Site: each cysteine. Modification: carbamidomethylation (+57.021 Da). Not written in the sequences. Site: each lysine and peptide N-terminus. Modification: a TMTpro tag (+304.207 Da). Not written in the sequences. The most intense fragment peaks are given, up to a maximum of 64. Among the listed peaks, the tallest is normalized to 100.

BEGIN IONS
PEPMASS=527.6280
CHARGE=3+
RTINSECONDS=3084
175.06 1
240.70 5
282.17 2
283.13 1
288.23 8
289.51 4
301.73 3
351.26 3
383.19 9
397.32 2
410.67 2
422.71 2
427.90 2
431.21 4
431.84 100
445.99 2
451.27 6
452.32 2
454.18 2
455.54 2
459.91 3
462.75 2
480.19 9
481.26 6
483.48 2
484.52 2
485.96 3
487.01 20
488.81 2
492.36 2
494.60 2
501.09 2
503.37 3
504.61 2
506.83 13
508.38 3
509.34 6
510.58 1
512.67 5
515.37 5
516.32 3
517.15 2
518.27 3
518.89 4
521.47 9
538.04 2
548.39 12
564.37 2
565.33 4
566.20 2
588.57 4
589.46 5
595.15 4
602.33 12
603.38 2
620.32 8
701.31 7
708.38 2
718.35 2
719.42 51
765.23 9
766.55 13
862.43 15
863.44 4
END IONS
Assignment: EVSVPGLDPAHR (almost certain)
Calculated monoisotopic mass: 1579.8643 Da; Matched intensity: 52%
Fragment assignments: 431.84 (y8^2) | 719.42 (b4) | 862.43 (y8) | 602.33 (b3-H2O) | 383.19 (y3) | 480.19 (y4) | 765.23 (y7) | 620.32 (b3) | 515.37 (b2-H2O) | 863.44 (y8 isotope) | 603.38 (b3-H2O isotope) | 708.38 (y6)

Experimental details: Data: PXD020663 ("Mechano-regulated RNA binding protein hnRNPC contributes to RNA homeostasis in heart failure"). Species: Homo sapiens. Enzymatic digestion was performed using trypsin. Recorded with CID fragmentation (instrument: Orbitrap Fusion Lumos). MS2 resolution: low (0.5 m/z tolerance).